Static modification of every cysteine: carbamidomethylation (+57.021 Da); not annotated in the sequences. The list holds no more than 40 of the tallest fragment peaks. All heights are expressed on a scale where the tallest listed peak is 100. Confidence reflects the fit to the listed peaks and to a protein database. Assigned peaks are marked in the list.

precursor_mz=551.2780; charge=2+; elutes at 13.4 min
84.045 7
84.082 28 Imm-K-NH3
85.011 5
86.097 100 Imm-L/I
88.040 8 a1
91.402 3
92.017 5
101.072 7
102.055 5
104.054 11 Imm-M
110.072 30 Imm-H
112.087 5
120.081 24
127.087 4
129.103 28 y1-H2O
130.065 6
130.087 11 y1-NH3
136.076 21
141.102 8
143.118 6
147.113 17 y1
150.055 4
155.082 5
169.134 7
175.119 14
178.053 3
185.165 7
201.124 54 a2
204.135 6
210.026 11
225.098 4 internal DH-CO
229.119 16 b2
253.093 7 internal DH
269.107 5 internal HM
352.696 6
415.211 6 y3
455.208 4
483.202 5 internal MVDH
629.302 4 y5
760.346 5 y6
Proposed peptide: DIIMVDHMK
Probability: 99%
Chemical formula: C47H80N12O14S2
Theoretical neutral mass: 1100.5358 Da
Precursor mass error: +5.1 ppm
Matched intensity: 66%
Cleavages seen: 5 of 8
Species: Glycine max
Precursor neutral mass: 1100.541 Da

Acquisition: The biological material was derived from Glycine max. Recorded for this sample: strain: Williams 82; material: stem; genotype: GmIFS2-YFP transgenic; treatment: Sclerotinia sclerotiorum infection; extract: anti-GFP co-immunoprecipitation. The peptides result from digestion with trypsin. Spectrometer: Q Exactive.